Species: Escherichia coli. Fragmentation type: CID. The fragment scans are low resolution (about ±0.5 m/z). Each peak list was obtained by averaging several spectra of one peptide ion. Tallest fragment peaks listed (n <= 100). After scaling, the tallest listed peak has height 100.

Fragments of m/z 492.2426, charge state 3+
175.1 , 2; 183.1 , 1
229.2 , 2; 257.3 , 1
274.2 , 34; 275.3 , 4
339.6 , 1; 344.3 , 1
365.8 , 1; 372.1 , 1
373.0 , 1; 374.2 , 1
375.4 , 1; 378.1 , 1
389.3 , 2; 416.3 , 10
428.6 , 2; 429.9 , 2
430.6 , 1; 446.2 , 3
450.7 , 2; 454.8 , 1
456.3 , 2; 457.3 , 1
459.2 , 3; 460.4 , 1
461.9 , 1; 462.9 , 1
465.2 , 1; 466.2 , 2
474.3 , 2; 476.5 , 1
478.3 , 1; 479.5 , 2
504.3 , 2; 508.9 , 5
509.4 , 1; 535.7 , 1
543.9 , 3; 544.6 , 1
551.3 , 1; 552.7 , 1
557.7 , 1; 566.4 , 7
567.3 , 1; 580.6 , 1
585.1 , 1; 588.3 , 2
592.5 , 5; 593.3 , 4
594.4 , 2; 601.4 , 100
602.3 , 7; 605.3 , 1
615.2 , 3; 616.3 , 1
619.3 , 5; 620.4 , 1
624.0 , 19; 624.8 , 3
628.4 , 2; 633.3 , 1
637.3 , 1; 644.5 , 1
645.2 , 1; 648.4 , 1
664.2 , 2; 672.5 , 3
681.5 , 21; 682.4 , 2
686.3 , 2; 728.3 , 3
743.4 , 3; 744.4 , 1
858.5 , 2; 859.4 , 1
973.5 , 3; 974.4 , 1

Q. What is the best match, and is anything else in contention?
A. LDDDRIKDDDVR (0.99)

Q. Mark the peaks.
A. {"274.2": "y2", "416.3": "y10³⁺", "459.2": "b4", "508.9": "y8²⁺", "543.9": "b9²⁺", "566.4": "y9²⁺", "601.4": "b10²⁺", "615.2": "b5", "616.3": "b5+i", "619.3": "y5", "620.4": "y5+i", "624.0": "y10²⁺", "672.5": "y11-H2O²⁺", "681.5": "y11²⁺", "728.3": "b6"}

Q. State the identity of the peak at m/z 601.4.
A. The peak at m/z 601.4 is the ion b10²⁺, which here means the first 10 residues (LDDDRIKDDD), charge 2+.